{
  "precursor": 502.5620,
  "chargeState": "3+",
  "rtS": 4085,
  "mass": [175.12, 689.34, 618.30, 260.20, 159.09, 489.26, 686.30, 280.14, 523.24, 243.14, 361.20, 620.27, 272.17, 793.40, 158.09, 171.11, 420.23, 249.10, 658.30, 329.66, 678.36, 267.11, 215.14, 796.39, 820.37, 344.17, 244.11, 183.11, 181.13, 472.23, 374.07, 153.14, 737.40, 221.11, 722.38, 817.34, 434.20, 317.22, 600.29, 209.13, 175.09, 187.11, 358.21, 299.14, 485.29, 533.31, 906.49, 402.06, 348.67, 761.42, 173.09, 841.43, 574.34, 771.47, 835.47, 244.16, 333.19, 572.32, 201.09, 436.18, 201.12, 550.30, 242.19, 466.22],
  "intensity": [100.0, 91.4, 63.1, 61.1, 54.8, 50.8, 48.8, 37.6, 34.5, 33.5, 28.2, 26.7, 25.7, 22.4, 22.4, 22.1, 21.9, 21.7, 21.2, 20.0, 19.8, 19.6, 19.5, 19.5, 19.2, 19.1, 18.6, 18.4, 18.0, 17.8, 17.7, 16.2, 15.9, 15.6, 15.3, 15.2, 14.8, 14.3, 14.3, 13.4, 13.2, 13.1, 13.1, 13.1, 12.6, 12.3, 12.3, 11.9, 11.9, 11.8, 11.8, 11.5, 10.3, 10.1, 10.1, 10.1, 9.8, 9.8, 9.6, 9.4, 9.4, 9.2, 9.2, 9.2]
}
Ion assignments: 175.12 -> y1, 361.20 -> y2, 489.26 -> y3, 618.30 -> y4, 689.34 -> y5, 820.37 -> y6, 280.14 -> b3, 466.22 -> b4, 523.24 -> b5, 686.30 -> b6, 817.34 -> b7, 158.09 -> y1-NH3, 344.17 -> y2-NH3, 472.23 -> y3-NH3, 600.29 -> y4-H2O, 173.09 -> internal-AE-CO, 201.09 -> internal-AE, 244.11 -> internal-WG, 159.09 -> imm. W
Ranking:
- AAHWGYMAEQWR (99%)
Modifications: none | Chemical formula: C69H92N20O17S | Bond coverage: 9 of 11 | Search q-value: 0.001 | From protein: Trehalase (P32358) | Organism: Bombyx mori | Order taken from the database: A1-H3

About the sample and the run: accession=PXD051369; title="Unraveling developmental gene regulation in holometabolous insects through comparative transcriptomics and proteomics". The sample originates from Bombyx mori. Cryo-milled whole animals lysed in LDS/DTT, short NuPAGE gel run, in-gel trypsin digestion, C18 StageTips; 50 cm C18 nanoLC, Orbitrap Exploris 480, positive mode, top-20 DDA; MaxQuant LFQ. The sample: material: whole animal; time: pupa, day 3 post-pupation; stage: pupa. enzyme=trypsin. Measured on Orbitrap Exploris 480 (HCD).